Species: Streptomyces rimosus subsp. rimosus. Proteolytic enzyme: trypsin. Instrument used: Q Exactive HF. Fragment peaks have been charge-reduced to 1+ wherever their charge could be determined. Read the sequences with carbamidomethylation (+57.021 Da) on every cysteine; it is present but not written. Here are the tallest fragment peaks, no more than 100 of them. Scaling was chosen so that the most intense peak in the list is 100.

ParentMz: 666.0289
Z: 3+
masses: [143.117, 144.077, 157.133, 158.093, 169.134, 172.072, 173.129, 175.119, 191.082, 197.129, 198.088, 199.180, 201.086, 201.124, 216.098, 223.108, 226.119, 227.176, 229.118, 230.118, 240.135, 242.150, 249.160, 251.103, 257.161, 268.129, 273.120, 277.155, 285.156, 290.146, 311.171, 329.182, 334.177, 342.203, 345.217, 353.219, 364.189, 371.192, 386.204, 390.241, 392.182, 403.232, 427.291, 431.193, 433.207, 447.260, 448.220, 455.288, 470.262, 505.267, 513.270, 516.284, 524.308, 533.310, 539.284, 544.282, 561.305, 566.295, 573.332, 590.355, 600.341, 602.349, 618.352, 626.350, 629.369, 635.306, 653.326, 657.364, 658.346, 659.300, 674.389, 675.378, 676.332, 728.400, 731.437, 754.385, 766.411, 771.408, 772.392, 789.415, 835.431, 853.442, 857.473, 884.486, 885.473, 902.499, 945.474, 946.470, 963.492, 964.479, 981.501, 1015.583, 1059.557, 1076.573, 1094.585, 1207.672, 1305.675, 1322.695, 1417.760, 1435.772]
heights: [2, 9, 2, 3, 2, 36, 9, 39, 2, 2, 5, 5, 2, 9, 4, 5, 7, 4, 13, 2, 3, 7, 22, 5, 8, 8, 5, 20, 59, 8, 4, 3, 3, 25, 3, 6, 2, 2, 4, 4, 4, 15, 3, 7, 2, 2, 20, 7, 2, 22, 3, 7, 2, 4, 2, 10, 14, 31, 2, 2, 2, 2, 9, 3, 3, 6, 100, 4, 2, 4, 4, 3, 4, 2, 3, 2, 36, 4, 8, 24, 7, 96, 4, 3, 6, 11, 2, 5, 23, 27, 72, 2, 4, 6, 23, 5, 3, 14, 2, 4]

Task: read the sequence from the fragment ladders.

Given a precursor m/z of 666.0289 and a charge of 3+, the neutral mass equals 1995.065 Da.

Beginning at water plus a proton (19.018), read the y ions from the C-terminus:
y1 175.119: +156.101 = R
y2 290.146: +115.027 = D
y3 403.232: +113.086 = L/I
y4 566.295: +163.063 = Y
y5 653.326: +87.031 = S
y6 766.411: +113.085 = L/I
y7 853.442: +87.031 = S
y8 981.501: +128.059 = Q
y9 1094.585: +113.084 = L/I
y10 1207.672: +113.087 = L/I
y11 1322.695: +115.023 = D
y12 1435.772: +113.077 = L/I
From the last y ion up to MH+: 560.30 = a stretch of undetermined residues

b ladder from the N-terminus, baseline proton = 1.007:
b2 172.072: +171.065 = a mass that would fit G + N
b3 285.156: +113.084 = L/I
b4 448.220: +163.064 = Y
b5 561.305: +113.085 = L/I
b6 674.389: +113.084 = L/I
b7 789.415: +115.026 = D
b8 902.499: +113.084 = L/I
b9 1015.583: +113.084 = L/I

Reading, N- to C-terminus: {171.065}LYLLDLLQSLSYLDR (unresolved stretches are given as masses). L is written for L/I.

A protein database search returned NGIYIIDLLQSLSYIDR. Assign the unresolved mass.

171.065: NG, 171.064 by calculation
Calculated mass 1995.068 Da; observed 1995.065 Da.

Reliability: confident
Ion assignments: 175.119 is y1 | 290.146 is y2 | 403.232 is y3 | 566.295 is y4 | 653.326 is y5 | 766.411 is y6 | 853.442 is y7 | 981.501 is y8 | 1094.585 is y9 | 1207.672 is y10 | 1322.695 is y11 | 1435.772 is y12 | 172.072 is b2 | 285.156 is b3 | 448.220 is b4 | 561.305 is b5 | 674.389 is b6 | 789.415 is b7 | 902.499 is b8 | 1015.583 is b9 | 158.093 is y1-NH3 | 273.120 is y2-NH3 | 386.204 is y3-NH3 | 835.431 is y7-H2O | 963.492 is y8-H2O | 964.479 is y8-NH3 | 1076.573 is y9-H2O | 539.284 is y9-NH3++ | 1305.675 is y11-NH3 | 1417.760 is y12-H2O | 268.129 is b3-NH3 | 431.193 is b4-NH3 | 544.282 is b5-NH3 | 657.364 is b6-NH3 | 771.408 is b7-H2O | 772.392 is b7-NH3 | 884.486 is b8-H2O | 885.473 is b8-NH3 | 144.077 is a2 | 257.161 is a3 | 533.310 is a5 | 173.129 is internal SL-CO | 198.088 is internal QS-H2O | 199.180 is internal II-CO | 201.124 is internal SL | 216.098 is internal QS | 223.108 is internal SY-CO | 227.176 is internal II | 229.118 is internal ID | 242.150 is internal LQ | 249.160 is internal IY-CO | 251.103 is internal SY | 277.155 is internal IY | 311.171 is internal LQS-H2O | 329.182 is internal LQS | 334.177 is internal GIY | 342.203 is internal IID | 364.189 is internal LSY | 390.241 is internal IYI | 392.182 is internal YID | 447.260 is internal GIYI | 455.288 is internal IIDL | 470.262 is internal DLLQ | 505.267 is internal YIID